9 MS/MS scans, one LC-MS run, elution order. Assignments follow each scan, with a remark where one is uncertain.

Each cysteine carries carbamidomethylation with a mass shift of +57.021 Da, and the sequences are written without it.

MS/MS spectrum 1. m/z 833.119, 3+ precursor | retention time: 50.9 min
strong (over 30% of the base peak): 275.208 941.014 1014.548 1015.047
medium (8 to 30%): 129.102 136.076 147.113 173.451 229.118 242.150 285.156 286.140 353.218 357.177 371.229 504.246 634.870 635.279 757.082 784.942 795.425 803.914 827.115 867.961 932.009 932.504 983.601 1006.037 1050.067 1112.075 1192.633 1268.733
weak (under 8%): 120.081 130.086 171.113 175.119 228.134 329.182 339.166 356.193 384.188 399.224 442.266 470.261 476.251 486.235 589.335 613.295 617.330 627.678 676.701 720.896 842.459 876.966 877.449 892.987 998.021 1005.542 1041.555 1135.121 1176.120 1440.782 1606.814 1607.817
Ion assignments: nothing assigned
Call: no peptide assigned
Precursor neutral mass: 2496.335 Da

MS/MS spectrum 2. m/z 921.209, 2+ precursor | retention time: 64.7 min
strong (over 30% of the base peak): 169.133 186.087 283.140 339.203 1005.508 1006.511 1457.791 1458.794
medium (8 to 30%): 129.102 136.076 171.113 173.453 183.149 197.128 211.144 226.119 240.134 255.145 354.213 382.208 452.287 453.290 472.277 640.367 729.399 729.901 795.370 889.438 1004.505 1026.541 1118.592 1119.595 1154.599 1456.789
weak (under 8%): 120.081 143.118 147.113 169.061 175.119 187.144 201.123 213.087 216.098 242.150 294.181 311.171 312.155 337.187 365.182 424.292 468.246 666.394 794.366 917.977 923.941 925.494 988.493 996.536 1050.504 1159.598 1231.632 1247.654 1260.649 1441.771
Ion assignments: nothing assigned
Call: unassigned
Precursor neutral mass: 1840.403 Da

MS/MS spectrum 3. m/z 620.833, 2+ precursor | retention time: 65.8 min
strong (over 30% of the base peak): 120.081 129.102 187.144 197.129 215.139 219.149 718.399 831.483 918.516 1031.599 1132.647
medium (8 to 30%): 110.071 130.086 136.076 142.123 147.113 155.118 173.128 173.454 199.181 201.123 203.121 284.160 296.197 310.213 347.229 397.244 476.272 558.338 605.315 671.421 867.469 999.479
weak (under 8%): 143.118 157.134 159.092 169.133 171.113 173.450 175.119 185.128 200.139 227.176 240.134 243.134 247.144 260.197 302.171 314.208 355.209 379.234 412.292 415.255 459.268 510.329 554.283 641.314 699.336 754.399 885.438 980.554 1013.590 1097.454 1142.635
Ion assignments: nothing assigned
Call: no reliable match
Precursor neutral mass: 1239.651 Da

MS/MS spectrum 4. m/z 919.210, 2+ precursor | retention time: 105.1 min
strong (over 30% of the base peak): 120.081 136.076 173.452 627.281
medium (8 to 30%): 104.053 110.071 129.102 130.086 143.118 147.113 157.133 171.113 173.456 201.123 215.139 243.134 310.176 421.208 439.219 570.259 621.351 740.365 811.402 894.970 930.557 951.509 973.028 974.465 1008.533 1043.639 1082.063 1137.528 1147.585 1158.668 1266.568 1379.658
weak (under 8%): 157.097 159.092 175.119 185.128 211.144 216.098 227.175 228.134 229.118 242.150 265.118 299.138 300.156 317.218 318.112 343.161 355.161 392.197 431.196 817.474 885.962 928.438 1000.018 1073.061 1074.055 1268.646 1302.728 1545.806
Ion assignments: nothing assigned
Call: not identified
Precursor neutral mass: 1836.405 Da

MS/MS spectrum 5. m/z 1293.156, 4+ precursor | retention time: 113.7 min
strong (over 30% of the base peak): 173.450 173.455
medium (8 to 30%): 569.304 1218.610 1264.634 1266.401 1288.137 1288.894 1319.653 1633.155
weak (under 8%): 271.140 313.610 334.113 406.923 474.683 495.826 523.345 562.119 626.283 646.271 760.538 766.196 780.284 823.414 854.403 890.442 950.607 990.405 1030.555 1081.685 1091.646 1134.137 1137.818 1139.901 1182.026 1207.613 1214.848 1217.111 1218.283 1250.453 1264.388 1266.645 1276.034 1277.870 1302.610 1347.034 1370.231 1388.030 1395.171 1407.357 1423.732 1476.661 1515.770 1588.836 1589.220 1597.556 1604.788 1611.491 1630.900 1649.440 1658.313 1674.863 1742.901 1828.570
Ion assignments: nothing assigned
Call: unknown
Precursor neutral mass: 5168.595 Da

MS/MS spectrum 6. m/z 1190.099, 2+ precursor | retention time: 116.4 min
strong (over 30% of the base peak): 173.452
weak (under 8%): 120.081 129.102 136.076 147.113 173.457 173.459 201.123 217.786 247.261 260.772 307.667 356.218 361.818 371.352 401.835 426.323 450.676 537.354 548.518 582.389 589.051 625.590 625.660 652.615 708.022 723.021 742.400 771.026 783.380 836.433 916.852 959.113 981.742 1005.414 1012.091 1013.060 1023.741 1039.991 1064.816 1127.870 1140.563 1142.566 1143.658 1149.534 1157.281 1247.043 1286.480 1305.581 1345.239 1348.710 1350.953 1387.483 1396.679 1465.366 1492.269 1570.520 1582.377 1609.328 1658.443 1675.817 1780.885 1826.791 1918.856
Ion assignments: nothing assigned
Call: unknown
Precursor neutral mass: 2378.183 Da

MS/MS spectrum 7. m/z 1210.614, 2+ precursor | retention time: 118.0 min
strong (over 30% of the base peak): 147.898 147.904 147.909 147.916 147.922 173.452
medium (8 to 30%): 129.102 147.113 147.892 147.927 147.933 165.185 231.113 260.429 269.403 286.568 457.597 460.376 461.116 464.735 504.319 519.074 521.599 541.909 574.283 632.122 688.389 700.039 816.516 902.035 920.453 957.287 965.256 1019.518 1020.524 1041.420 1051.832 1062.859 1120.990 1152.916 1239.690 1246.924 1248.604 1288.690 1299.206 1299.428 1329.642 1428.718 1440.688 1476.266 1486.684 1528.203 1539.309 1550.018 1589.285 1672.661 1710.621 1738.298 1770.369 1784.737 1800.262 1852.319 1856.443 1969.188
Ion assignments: nothing assigned
Call: no reliable match
Precursor neutral mass: 2419.213 Da

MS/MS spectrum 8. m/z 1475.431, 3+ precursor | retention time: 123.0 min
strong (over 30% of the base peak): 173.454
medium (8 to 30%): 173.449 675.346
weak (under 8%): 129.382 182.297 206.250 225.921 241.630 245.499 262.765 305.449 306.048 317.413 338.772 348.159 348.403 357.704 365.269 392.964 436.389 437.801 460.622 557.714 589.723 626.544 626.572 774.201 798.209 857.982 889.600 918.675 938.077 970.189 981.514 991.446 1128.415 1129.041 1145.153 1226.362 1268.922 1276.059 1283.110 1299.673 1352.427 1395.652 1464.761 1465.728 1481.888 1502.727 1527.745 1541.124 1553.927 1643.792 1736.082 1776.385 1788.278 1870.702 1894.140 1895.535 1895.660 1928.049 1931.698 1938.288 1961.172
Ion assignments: nothing assigned
Call: none found
Precursor neutral mass: 4423.271 Da

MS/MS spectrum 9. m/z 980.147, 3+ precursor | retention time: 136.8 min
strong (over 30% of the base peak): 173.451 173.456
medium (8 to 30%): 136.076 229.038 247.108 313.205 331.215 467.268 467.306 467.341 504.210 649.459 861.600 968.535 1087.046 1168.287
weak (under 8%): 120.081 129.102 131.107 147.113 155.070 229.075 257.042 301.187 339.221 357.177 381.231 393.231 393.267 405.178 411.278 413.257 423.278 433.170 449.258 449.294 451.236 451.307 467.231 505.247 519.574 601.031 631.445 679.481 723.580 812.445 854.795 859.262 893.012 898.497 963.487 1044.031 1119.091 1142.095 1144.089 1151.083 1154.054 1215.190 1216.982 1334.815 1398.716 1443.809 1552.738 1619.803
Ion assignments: nothing assigned
Call: no confident match
Precursor neutral mass: 2937.419 Da

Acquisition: Species listed for the study: Sulfurospirillum multivorans and Sulfurospirillum cavolei NBRC 109482. The sample: material: cells; extract: crude extract, short SDS gel cleanup. Proteins were digested with trypsin. Peptides were fragmented with HCD and the spectra were recorded on Orbitrap Fusion.